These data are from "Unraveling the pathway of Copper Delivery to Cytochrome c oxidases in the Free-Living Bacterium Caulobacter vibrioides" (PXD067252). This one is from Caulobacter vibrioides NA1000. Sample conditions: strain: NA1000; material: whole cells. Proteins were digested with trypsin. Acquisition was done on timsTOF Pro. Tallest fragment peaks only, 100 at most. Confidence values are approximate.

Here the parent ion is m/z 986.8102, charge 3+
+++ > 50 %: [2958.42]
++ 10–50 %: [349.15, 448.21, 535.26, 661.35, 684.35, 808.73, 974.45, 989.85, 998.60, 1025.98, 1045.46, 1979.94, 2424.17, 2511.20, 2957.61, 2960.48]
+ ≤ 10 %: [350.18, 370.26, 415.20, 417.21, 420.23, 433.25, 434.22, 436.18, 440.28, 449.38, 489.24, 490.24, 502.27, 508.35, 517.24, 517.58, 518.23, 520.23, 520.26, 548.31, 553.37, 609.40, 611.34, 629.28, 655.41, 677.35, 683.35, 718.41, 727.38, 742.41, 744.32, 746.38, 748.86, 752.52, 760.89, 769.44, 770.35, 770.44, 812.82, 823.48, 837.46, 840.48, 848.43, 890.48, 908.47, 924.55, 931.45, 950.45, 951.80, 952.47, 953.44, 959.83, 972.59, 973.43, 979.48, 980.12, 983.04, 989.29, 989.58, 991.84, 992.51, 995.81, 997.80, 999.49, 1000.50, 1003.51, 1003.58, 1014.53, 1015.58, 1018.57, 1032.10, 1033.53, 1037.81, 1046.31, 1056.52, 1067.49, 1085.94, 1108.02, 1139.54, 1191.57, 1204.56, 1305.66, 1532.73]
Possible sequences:
#1 ANYVSPLYAPDGTALTEDKPGDHPHHR - very likely, 90%
Mods: none | Calculated mass: 2957.4056 Da | From protein: Methane oxygenase, PmoA family (CCNA_01600, A0A0H3C711) | Residues: 65-91 | Measured neutral mass: 2957.409 Da
What each peak is: 349.15: b3, 448.21: b4, 517.24: b5-18, 518.23: b5-17, 535.26: b5, 683.35: y5, 727.38: b7-18, 908.47: b8, 979.48: b9, 1025.98: y19^2, 1191.57: b11, 1305.66: y24^2, 1979.94: y18, 2424.17: y22, 2511.20: y23, 2958.42: parent